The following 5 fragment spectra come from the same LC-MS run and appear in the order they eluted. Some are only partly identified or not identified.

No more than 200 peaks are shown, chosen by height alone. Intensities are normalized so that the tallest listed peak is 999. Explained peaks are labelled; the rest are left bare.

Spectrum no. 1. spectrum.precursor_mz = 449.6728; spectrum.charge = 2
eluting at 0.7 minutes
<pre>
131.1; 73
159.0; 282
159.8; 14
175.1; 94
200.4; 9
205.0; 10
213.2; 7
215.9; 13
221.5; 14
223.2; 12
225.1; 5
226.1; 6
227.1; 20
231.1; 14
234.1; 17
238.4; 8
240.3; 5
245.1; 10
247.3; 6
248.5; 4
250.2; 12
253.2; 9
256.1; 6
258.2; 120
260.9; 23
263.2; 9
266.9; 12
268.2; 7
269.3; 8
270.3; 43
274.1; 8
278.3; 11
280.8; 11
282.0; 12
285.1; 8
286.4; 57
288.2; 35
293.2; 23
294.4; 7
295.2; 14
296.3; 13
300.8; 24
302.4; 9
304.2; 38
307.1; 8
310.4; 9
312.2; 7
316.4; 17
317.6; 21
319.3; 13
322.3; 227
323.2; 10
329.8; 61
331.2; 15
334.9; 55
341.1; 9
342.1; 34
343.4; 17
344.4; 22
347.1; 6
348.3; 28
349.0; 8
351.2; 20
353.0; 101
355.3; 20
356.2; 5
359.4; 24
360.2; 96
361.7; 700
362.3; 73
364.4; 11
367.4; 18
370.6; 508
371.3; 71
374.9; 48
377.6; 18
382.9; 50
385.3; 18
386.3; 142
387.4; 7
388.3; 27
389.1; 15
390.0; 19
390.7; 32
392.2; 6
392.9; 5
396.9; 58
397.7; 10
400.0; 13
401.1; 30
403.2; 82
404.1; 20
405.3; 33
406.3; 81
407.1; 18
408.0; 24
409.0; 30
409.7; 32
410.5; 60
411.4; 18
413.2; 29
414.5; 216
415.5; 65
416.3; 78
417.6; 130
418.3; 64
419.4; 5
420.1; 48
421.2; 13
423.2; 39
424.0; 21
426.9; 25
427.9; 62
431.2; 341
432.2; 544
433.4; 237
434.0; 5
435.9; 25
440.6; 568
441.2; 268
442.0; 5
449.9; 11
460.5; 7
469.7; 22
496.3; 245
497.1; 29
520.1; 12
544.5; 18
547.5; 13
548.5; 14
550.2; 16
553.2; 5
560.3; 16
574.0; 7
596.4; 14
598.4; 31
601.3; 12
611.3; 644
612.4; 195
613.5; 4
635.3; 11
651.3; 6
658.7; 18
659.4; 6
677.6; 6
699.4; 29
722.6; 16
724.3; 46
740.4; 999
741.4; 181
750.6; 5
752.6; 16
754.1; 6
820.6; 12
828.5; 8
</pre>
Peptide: unknown

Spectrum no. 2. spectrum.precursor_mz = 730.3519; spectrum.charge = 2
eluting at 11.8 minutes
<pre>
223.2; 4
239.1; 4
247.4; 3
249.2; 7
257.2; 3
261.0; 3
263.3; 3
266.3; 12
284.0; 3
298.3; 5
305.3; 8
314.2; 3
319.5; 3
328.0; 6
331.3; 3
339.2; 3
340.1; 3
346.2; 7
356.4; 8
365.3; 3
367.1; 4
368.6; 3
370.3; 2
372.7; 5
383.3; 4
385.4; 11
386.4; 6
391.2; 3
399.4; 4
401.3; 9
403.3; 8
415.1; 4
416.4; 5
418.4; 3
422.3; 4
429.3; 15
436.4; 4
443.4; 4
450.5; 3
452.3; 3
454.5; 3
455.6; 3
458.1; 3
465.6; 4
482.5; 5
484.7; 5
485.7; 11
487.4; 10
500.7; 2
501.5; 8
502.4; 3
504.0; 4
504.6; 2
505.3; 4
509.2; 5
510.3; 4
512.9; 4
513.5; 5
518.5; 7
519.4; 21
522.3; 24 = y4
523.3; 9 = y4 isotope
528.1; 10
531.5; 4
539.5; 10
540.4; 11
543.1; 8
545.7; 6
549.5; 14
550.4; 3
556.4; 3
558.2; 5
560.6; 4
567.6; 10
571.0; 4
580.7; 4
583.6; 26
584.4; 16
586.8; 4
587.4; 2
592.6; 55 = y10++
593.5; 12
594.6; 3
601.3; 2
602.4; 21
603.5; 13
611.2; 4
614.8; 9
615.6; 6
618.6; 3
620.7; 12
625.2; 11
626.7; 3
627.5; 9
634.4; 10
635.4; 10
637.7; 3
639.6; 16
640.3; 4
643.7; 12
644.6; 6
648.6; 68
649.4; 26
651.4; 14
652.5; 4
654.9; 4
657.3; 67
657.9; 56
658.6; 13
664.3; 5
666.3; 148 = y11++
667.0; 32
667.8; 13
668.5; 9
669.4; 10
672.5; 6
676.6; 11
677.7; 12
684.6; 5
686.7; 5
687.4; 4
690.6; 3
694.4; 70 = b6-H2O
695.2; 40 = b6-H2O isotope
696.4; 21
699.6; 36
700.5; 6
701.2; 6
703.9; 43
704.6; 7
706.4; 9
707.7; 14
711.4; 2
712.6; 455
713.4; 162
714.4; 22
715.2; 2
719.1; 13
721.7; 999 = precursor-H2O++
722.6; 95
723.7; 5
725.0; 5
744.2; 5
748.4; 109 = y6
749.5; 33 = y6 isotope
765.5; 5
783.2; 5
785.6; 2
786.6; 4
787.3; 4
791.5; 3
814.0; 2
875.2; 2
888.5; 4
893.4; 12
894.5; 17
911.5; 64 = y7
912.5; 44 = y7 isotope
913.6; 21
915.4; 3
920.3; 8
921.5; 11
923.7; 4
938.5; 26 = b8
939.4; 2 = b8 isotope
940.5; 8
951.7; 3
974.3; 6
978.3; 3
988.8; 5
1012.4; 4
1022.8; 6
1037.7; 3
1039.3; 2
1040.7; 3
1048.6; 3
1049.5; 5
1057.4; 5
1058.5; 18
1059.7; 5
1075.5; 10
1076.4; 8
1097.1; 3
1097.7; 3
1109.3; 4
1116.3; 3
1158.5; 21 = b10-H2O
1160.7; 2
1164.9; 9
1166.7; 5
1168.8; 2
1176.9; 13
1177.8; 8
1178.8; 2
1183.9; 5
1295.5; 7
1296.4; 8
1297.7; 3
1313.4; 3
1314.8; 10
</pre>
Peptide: EFSGKYPEHTHK, 99%

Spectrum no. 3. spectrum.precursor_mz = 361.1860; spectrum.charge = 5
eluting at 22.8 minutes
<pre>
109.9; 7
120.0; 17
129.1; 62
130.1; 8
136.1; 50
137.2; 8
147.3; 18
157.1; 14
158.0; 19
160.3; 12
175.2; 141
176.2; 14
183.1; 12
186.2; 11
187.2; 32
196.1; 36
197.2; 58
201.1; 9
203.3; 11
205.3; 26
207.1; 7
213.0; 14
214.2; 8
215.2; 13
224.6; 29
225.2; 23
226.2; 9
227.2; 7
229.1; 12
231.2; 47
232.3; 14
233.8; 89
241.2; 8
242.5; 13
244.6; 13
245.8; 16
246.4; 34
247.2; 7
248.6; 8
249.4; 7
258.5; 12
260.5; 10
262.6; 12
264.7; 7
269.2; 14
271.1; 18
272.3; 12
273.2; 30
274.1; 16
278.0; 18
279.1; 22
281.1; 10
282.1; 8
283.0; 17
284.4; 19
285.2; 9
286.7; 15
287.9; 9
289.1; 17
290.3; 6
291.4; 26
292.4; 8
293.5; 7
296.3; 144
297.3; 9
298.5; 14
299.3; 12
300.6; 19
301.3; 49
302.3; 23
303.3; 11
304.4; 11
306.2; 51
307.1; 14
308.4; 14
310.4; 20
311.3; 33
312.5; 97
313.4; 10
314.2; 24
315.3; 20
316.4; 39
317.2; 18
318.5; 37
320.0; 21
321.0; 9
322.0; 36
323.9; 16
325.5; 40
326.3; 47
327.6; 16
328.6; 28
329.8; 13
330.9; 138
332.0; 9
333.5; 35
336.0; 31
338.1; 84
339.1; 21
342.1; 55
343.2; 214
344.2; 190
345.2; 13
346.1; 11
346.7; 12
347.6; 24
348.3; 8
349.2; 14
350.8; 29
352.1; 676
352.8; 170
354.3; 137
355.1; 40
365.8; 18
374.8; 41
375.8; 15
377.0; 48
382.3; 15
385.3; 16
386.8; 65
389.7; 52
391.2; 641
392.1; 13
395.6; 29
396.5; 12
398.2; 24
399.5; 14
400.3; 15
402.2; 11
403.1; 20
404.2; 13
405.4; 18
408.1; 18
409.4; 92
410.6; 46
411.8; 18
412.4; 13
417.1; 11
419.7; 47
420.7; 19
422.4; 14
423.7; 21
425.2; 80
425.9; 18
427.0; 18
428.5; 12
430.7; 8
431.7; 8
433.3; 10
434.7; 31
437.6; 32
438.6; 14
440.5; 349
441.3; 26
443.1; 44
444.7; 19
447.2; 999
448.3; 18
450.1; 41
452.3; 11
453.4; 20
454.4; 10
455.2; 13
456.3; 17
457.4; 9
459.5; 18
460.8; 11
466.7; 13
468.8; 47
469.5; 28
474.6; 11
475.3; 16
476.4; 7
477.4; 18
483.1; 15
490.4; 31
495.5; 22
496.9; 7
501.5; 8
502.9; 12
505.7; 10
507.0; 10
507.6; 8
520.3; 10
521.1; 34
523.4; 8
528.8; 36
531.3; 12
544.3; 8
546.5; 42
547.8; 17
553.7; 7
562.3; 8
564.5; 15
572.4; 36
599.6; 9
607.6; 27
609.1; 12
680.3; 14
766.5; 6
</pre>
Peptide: not identified

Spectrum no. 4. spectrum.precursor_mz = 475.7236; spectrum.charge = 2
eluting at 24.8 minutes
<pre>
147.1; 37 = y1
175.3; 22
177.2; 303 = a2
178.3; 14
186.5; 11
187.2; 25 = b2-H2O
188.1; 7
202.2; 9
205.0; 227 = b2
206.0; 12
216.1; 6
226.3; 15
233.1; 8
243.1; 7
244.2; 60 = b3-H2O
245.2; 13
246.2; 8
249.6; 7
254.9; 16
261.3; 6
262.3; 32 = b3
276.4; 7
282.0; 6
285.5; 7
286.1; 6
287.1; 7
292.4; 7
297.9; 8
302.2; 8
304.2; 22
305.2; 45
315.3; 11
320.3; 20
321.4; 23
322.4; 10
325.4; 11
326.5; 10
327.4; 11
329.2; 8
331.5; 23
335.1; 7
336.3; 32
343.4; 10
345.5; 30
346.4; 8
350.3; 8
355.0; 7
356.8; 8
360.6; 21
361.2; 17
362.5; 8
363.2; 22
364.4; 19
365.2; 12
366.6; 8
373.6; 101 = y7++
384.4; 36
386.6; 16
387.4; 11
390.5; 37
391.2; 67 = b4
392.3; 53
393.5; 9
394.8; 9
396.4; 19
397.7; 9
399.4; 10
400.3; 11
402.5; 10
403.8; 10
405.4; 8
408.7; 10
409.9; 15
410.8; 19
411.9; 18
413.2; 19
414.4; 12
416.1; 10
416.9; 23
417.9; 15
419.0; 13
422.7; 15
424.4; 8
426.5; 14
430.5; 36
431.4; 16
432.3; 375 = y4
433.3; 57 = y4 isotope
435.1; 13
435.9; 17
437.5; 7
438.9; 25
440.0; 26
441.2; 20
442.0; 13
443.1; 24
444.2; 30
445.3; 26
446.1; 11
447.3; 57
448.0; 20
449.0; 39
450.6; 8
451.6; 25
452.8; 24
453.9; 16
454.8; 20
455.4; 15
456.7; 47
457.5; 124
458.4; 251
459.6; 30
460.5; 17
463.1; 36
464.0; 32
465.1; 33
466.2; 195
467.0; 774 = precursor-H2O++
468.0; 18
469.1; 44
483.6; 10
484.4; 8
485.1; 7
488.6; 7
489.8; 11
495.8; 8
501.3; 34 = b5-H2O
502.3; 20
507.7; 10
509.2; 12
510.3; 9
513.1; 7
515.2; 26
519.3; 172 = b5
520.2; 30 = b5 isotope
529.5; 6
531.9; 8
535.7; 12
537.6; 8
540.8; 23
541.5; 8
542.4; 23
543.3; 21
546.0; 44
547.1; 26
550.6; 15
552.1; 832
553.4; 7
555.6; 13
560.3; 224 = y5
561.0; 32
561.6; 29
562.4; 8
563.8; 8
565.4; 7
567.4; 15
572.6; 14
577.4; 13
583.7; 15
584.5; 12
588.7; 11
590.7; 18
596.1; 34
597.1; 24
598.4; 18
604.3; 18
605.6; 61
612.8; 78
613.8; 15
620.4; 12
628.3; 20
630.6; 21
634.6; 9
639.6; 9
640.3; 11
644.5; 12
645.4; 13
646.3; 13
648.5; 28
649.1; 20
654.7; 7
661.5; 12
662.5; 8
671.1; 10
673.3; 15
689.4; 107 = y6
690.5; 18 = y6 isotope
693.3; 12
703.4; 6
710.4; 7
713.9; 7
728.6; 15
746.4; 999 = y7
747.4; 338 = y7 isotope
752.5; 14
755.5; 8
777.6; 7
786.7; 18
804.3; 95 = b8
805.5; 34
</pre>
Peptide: GFGEQPGMK, 95%

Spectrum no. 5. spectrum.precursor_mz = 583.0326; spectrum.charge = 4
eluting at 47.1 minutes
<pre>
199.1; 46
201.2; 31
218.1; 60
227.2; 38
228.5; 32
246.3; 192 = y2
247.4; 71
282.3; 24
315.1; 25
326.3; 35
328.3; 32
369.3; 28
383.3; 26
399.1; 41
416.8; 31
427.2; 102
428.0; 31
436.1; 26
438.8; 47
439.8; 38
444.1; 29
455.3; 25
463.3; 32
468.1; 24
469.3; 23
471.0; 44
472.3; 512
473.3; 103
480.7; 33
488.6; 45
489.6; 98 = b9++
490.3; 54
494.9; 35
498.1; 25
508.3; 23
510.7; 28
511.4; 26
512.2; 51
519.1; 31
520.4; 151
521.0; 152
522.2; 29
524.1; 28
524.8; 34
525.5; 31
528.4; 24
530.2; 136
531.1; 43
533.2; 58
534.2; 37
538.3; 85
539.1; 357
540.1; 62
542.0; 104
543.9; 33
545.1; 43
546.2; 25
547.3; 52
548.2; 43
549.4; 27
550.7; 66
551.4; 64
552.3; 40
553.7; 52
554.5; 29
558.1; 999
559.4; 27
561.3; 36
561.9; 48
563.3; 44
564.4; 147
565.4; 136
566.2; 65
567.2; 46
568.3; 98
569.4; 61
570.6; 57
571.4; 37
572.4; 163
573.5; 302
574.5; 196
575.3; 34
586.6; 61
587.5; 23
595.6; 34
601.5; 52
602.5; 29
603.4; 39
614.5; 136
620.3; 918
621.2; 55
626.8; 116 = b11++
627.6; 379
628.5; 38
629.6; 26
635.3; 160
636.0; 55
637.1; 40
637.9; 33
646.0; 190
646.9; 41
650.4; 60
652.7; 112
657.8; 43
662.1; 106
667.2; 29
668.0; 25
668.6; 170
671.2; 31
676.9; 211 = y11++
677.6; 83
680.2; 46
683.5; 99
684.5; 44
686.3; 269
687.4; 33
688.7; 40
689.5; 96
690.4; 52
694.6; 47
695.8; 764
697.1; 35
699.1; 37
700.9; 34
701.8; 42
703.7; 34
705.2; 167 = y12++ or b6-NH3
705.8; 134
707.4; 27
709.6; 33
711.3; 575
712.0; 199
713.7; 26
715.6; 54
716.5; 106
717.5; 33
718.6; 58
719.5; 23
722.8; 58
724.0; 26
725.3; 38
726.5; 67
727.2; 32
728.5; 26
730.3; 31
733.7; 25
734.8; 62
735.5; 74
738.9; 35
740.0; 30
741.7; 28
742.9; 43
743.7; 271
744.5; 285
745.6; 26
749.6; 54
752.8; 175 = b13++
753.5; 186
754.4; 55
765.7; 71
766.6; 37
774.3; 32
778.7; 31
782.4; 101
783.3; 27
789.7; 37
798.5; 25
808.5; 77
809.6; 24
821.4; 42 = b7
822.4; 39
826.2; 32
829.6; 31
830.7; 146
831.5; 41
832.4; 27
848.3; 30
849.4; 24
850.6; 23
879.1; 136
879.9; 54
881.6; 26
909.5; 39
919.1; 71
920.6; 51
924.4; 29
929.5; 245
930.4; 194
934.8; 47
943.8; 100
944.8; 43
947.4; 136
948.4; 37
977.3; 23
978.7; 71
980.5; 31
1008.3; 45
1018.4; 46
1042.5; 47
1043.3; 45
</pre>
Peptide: DKSYDLVVGQFHDISESYAR, 65%

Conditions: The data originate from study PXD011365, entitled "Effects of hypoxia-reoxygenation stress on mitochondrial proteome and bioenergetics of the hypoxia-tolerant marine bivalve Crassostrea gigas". The analysed material came from Magallana gigas. Conditions of this sample: material: gill mitochondria. The peptides result from digestion with trypsin. For these spectra the fragmentation method was CID. Fragment tolerance: 0.5 m/z.